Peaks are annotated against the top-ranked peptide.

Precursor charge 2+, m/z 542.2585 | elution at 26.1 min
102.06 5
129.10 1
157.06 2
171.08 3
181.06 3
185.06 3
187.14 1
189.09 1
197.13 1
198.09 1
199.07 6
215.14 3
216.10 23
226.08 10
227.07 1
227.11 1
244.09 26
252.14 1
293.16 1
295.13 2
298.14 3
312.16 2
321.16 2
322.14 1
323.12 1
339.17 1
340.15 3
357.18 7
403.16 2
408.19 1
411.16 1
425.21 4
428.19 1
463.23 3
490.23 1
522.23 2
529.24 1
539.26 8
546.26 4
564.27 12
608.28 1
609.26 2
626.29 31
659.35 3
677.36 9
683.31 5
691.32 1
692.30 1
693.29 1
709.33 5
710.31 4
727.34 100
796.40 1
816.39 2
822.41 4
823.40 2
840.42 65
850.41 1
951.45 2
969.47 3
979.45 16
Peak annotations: {"y6": 727.34, "y7": 840.42, "y5": 626.29, "b2": 244.09, "a2": 216.10, "b2-18": 226.08, "y4": 539.26, "b3": 357.18, "imm E": 102.06, "y6-18": 709.33, "y7-18": 822.41, "y6-17": 710.31, "y3": 425.21, "y8": 969.47, "internal TS-18": 171.08, "internal IT": 215.14, "b3-17": 340.15, "y2-17": 321.16, "y4-17": 522.23, "y5-17": 609.26, "y7-17": 823.40, "y8-18": 951.45, "y3-17": 408.19, "y5-18": 608.28, "b2-17": 227.07, "b3-18": 339.17, "internal TS": 189.09, "internal IT-18": 197.13, "internal IT-28": 187.14}
Top hit: NEITSNSRY
Certainty: near certain, 99%
Other candidates: none found
Modifications: none
Precursor mass error: +2.9 ppm
Organism: Homo sapiens
Precursor neutral mass: 1082.502 Da

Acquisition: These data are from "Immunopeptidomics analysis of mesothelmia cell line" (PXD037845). The sample under study is from Homo sapiens. The peptides under study were measured in the absence of a protease digestion step. Acquired on Orbitrap Fusion.